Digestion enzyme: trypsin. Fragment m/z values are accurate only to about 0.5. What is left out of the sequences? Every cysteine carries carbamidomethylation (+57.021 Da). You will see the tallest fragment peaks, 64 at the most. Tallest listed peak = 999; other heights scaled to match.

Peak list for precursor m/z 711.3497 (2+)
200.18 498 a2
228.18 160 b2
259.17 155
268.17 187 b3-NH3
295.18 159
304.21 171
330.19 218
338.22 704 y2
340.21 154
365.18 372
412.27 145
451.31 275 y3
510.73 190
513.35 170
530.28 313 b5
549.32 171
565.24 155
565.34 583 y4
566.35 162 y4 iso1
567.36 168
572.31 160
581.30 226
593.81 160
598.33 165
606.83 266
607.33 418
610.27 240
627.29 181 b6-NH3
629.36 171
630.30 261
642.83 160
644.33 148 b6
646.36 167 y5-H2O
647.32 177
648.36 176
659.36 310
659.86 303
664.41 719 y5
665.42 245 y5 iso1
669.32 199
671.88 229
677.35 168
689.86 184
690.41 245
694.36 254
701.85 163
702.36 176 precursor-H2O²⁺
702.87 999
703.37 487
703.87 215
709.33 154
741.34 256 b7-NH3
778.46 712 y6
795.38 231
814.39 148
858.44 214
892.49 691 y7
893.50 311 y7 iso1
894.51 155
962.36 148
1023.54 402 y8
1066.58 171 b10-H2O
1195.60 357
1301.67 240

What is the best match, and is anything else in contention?
NLGNMNNVNLYR - 99%

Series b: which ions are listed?
b2, b5 and b6.

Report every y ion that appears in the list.
y2, y3, y4, y5, y6, y7 and y8.

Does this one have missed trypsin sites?
None were missed.

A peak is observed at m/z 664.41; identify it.
The ion observed at m/z 664.41 is y5. It represents the last 5 residues (VNLYR), charge 1+.